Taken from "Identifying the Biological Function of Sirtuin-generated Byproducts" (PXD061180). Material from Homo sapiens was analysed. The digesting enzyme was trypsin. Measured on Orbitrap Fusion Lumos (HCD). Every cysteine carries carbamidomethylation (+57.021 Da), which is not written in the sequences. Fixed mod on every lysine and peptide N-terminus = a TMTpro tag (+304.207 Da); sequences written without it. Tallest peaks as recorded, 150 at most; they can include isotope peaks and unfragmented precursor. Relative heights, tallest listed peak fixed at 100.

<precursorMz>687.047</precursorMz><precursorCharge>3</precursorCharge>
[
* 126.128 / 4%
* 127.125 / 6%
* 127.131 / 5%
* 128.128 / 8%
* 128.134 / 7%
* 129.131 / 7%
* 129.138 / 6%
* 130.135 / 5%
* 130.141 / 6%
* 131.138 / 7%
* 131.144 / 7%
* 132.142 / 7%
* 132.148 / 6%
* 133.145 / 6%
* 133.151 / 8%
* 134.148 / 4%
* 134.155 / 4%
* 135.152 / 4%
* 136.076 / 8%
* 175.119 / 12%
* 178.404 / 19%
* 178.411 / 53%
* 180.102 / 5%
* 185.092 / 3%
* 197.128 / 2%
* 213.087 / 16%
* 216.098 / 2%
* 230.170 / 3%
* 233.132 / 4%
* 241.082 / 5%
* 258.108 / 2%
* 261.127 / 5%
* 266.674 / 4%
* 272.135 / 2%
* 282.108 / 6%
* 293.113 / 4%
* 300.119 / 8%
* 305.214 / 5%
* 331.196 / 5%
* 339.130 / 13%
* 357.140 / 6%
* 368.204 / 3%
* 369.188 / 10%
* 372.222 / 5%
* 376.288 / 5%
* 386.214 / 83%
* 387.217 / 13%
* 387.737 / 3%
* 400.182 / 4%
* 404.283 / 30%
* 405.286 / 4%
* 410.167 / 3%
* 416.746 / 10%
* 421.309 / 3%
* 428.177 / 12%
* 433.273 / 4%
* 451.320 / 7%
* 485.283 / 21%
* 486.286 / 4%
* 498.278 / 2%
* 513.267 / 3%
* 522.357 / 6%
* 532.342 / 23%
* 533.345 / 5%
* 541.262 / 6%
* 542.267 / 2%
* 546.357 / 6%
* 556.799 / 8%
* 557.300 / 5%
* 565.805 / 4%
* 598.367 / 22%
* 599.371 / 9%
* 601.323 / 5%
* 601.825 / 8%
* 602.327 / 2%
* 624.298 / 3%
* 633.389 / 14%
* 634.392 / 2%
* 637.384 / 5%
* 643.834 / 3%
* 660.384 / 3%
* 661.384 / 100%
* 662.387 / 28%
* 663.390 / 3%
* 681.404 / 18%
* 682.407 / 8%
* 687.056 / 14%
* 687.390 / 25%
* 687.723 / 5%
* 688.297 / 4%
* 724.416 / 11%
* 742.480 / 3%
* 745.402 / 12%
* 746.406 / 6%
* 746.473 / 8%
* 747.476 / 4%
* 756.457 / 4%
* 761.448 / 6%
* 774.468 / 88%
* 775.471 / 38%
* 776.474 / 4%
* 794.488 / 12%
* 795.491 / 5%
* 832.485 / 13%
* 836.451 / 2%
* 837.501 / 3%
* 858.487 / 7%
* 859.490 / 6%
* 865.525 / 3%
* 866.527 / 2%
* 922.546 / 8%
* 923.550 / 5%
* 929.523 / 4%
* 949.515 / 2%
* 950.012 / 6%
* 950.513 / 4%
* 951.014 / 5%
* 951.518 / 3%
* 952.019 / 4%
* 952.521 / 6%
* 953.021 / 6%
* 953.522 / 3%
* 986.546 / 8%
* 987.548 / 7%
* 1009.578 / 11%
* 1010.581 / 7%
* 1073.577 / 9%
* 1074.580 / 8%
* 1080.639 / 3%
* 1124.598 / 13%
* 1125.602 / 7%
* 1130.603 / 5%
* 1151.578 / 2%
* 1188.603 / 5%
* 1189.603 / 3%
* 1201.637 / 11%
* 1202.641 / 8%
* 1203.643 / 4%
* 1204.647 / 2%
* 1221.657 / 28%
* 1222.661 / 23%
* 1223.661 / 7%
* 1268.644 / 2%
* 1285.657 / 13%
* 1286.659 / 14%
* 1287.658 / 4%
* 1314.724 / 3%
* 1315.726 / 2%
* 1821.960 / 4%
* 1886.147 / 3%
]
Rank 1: VQELPDSGALM[Oxidation]LVPNR - 99%
Share of listed intensity explained: 74%; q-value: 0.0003; Protein's organism: Homo sapiens; Precursor neutral mass: 2058.119 Da; Order taken from the database: P14-N15
Peak identities: 175.119 is y1; 386.214 is y3; 485.283 is y4; 598.367 is y5; 745.402 is y6; 858.487 is y7; 929.523 is y8; 1188.603 is y11; 1285.657 is y12; 404.283 is b1; 532.342 is b2; 661.384 is b3; 774.468 is b4; 986.546 is b6; 1073.577 is b7; 1130.603 is b8; 1201.637 is b9; 1314.724 is b10; 272.135 is y2-NH3; 368.204 is y3-H2O; 369.188 is y3-NH3; 681.404 is y6-CH4SO; 794.488 is y7-CH4SO; 865.525 is y8-CH4SO; 922.546 is y9-CH4SO; 1009.578 is y10-CH4SO; 1124.598 is y11-CH4SO; 1221.657 is y12-CH4SO; 756.457 is b4-H2O; 376.288 is a1; 633.389 is a3; 746.473 is a4; 185.092 is int. PD-CO; 197.128 is int. VP; 213.087 is int. PD; 216.098 is int. SGA; 233.132 is int. LM[Oxidation]-CO; 258.108 is int. QE; 261.127 is int. LM[Oxidation]; 282.108 is int. PDS-H2O; 300.119 is int. PDS; 357.140 is int. PDSG; 428.177 is int. PDSGA; 541.262 is int. PDSGAL; 305.214 is tag ion; 126.128 is tag reporter; 127.125 is tag reporter; 127.131 is tag reporter; 128.128 is tag reporter; 128.134 is tag reporter; 129.131 is tag reporter; 129.138 is tag reporter; 130.135 is tag reporter; 130.141 is tag reporter; 131.138 is tag reporter; 131.144 is tag reporter; 132.142 is tag reporter; 132.148 is tag reporter; 133.145 is tag reporter; 133.151 is tag reporter; 134.148 is tag reporter; 134.155 is tag reporter; 135.152 is tag reporter; 387.217 is y3 isotope; 405.286 is b1 isotope; 486.286 is y4 isotope; 533.345 is b2 isotope; 542.267 is int. PDSGAL isotope; 599.371 is y5 isotope; 634.392 is a3 isotope; 662.387 is b3 isotope; 663.390 is b3 2nd isotope; 682.407 is y6-CH4SO isotope; 746.406 is y6 isotope; 747.476 is a4 isotope; 775.471 is b4 isotope; 776.474 is b4 2nd isotope; 795.491 is y7-CH4SO isotope; 859.490 is y7 isotope; 866.527 is y8-CH4SO isotope; 923.550 is y9-CH4SO isotope; 987.548 is b6 isotope; 1010.581 is y10-CH4SO isotope; 1074.580 is b7 isotope; 1125.602 is y11-CH4SO isotope; 1189.603 is y11 isotope; 1202.641 is b9 isotope; 1203.643 is b9 2nd isotope; 1204.647 is b9 3rd isotope; 1222.661 is y12-CH4SO isotope; 1223.661 is y12-CH4SO 2nd isotope; 1286.659 is y12 isotope; 1287.658 is y12 2nd isotope; 1315.726 is b10 isotope